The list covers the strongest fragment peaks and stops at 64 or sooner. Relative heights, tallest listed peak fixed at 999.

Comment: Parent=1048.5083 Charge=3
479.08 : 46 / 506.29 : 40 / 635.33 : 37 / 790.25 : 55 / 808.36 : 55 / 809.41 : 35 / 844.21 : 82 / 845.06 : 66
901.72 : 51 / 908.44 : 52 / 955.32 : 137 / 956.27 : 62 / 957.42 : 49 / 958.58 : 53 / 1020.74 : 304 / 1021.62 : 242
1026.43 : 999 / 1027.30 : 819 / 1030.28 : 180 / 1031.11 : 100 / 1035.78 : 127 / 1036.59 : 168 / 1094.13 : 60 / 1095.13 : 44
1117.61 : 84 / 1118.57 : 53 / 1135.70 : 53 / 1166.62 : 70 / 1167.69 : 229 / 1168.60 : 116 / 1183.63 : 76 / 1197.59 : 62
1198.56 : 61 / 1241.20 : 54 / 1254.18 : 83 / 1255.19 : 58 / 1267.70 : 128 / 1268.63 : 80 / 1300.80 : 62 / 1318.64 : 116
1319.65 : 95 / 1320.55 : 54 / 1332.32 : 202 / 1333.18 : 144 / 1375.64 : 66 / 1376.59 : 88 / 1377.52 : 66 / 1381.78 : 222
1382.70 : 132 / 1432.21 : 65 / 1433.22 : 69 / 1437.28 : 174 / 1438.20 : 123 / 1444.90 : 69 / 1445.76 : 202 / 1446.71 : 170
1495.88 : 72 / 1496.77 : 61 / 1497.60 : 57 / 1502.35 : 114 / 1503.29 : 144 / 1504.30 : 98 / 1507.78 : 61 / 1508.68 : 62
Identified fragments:
- 479.08: b4+
- 808.36: b7+ +ESI
- 1117.61: b19++
- 1197.59: b20++ +C[Carbamidomethyl]
- 1254.18: b21++ +I
- 1318.64: b22++ +E
- 1375.64: b23++ +N
- 1432.21: b24++ +L
- 1167.69: y9-H2O+
- 955.32: b8+ or b24+++
- 809.41: b7+ M+1
Leading candidate: HNQVESIFLSAIDM[Oxidation]YGHQFC[Carbamidomethyl]IENLQK[Label:13C(6)]
Probability: 98%
Modified residues: oxidation on M14, carbamidomethylation on C20 and a heavy SILAC label on K26
Theoretical neutral mass: 3142.4948 Da
Mass error: +2.6 ppm
Intensity explained: 12%
Bond coverage: 8 of 25
Protein match: Acetyl-CoA carboxylase 1 (ACACA, Q13085)
Position in protein: 1097-1122
Measured neutral mass: 3142.503 Da
Order not shown by the fragments: H1-V4, E5-I7, F8-F19, Q25-K26

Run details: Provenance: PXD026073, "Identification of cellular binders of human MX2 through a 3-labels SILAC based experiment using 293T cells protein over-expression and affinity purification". The sample comes from Homo sapiens. Sample conditions: strain: 293T; material: cell lysate; extract: streptavidin affinity purification. The protease used was trypsin. Data acquired on LTQ Orbitrap Velos. Fragment m/z values are accurate only to about 0.5.